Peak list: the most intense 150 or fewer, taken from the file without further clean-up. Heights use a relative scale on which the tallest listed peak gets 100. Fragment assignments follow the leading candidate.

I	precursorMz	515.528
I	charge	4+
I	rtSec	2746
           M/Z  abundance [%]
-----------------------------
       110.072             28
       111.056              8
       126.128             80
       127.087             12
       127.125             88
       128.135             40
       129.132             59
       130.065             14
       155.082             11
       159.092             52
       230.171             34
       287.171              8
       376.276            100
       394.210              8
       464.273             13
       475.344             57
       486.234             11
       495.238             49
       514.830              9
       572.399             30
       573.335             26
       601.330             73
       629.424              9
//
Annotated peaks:
376.276 → y1
475.344 → y2
572.399 → y3
629.424 → y4
464.273 → b2
601.330 → b3
394.210 → b4²⁺
495.238 → b6²⁺
486.234 → b6-H2O²⁺
573.335 → a3
127.087 → int PG-CO
155.082 → int PG
110.072 → immonium H
159.092 → immonium W
230.171 → intact tag
126.128 → reporter ion
127.125 → reporter ion
128.135 → reporter ion
129.132 → reporter ion
Proposed peptide: [+229.1629]-FSHWSDLSPGSGPVK[+229.1629] (confidence 99%)
Modifications: a TMT 6/10/11-plex tag on the N-terminus and a TMT 6/10/11-plex tag on K15
Elemental formula: C89[13C]8H145N21[15N]2O26
Monoisotopic mass: 2058.0940 Da
Bond coverage: 8 of 14
Source protein: Hemoglobin subunit alpha (si:ch211-5k11.8, Q6ZM17)
Position in protein: 44-58
Peptide ends: one end was not made by the enzyme

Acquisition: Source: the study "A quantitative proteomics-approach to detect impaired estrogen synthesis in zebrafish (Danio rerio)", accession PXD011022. The biological source of the sample is Danio rerio. The sample: material: liver; time: 21 days exposure. Proteins were proteolysed with trypsin. The instrument was Q Exactive.